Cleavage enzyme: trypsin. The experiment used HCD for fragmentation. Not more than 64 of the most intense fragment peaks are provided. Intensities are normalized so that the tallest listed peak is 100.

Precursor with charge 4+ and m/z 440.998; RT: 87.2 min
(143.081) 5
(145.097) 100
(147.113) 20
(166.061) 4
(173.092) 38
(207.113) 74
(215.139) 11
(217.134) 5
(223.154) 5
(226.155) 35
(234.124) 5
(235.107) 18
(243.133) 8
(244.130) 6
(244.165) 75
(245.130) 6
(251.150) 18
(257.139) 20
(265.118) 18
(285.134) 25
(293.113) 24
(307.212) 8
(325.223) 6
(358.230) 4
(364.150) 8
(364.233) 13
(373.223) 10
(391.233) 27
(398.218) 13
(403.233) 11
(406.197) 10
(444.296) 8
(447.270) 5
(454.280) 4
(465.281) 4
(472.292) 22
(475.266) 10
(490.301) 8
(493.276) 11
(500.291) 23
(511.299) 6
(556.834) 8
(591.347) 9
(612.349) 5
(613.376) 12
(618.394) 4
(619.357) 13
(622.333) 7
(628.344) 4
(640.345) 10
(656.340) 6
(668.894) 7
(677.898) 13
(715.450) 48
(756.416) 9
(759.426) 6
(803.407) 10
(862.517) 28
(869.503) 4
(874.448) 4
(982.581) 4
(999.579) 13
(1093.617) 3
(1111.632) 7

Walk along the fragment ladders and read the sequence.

Precursor m/z 440.998, charge 4+, neutral mass 1759.963 Da.

y-ion series, C-terminus onward, starting at 19.018 (water plus a proton):
y1 147.113: +128.095 = K
y2 244.165: +97.052 = P
y3 391.233: +147.068 = F
y4 490.301: +99.068 = V
y5 618.394: +128.093 = K
y6 715.450: +97.056 = P
y7 862.517: +147.067 = F
y8 999.579: +137.062 = H
Delta (MH+ - last y): 761.39 = a gap that this step does not resolve

b series read N-terminus first; origin at a proton (1.007):
b2 173.092: +172.085 = a gap that could be A + T
b3 244.130: +71.038 = A

The complement of y 999.579 lies 518.27 from b 244.130: a gap that this step does not resolve

Sequence with mass gaps: (172.085 Da)A(518.27 Da)HFPKVFPK.

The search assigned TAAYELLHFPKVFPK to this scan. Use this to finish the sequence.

172.085: TA, 172.085 by calculation
518.27: YELL, 518.274 by calculation
The peptide's calculated mass is 1759.966 Da.

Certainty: 0.99
Peak annotations: 143.081 internal AA, 145.097 a2, 147.113 y1, 173.092 b2, 207.113 internal AY-28, 215.139 internal EL-28, 217.134 internal FP-28, 223.154 internal LH-28, 226.155 y2-18, 235.107 internal AY, 243.133 internal EL, 244.130 b3, 244.165 y2, 245.130 internal FP, 251.150 internal LH, 257.139 internal HF-28, 265.118 internal YE-28, 285.134 internal HF, 293.113 internal YE, 325.223 internal PKV, 358.230 y6^2, 364.150 internal AYE, 364.233 internal LLH, 373.223 y3-18, 391.233 y3, 398.218 internal LHF, 406.197 internal YEL, 472.292 y4-18, 490.301 y4, 493.276 internal ELLH, 500.291 y8^2, 511.299 internal LLHF, 556.834 y9^2, 613.376 y10^2, 618.394 y5, 668.894 y11-18^2, 677.898 y11^2, 715.450 y6, 862.517 y7, 999.579 y8